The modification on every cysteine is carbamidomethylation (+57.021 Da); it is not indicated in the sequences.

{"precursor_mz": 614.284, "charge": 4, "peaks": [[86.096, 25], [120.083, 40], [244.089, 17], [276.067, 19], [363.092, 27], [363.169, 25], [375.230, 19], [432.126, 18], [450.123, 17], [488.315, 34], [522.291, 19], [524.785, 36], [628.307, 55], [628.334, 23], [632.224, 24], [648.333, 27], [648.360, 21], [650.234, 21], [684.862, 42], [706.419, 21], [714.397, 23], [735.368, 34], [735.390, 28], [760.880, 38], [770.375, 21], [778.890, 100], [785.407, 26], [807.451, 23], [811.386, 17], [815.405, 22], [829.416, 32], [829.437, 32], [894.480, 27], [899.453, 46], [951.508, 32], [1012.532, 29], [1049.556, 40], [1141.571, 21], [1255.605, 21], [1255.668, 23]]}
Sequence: LSSCDSFTSTINELNHCLSLR
Posterior probability: 99%
Other possibilities: -
Calculated monoisotopic mass: 2453.1315 Da | Intensity explained: 53% | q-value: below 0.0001 | Precursor neutral mass: 2453.107 Da
Interpreted peaks: 86.096 [imm L/I], 120.083 [imm F], 375.230 [y3], 450.123 [internal SSCD], 488.315 [y4], 628.307 [y10^2], 632.224 [b6-H2O], 648.360 [y5], 650.234 [b6], 684.862 [y11^2], 735.390 [y12^2], 770.375 [y13-NH3^2], 778.890 [y13^2], 785.407 [y6], 829.416 [y14^2], 899.453 [y7], 1012.532 [y8], 1141.571 [y9], 1255.605 [y10]

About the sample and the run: The sample was prepared from Homo sapiens. Tryptic digest of 4 µg cell lysate injected directly onto a 2 m, 100 µm i.d. monolithic silica C18 capillary column; 8 h gradient at 500 nL/min; TripleTOF 5600. The sample: strain: 201B7 induced pluripotent stem cell line (passage 32); material: cell lysate tryptic digest. The peptides result from digestion with trypsin. Data acquired on TripleTOF 5600.